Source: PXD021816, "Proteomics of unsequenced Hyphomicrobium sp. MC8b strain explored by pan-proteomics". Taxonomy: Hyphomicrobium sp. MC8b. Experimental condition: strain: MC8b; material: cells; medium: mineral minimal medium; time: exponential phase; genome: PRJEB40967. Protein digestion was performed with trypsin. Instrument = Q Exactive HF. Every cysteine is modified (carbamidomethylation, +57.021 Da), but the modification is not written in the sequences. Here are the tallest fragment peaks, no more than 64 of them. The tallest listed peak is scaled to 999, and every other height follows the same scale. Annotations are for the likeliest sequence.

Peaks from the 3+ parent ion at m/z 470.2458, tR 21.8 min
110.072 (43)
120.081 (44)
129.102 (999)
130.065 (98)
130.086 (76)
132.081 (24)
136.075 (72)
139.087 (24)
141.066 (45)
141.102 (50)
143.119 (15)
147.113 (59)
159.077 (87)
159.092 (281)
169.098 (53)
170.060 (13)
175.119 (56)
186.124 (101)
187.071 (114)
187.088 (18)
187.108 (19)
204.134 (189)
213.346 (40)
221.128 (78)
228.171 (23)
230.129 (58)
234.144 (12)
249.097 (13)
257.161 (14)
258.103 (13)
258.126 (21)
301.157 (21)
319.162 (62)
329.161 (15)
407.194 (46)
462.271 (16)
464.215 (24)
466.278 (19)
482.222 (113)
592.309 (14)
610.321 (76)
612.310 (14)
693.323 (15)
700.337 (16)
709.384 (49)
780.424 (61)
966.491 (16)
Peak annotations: 129.102 (y1-H2O); 130.086 (y1-NH3); 136.075 (immonium Y); 147.113 (y1); 159.092 (immonium W); 169.098 (b2-NH3); 186.124 (b2); 187.108 (y2-NH3); 204.134 (y2); 319.162 (y3); 329.161 (internal AWA); 407.194 (internal KYD); 462.271 (internal AVKY); 464.215 (y4-H2O); 482.222 (y4); 592.309 (y5-H2O); 610.321 (y5); 612.310 (y11^2); 700.337 (b7); 709.384 (y6); 780.424 (y7); 966.491 (y8)
Proposed sequence: GKGEAWAVKYDGK
Conf.: almost certain
Not ruled out: none in contention
Mods: none
Formula: C64H97N17O19
Explained intensity: 71%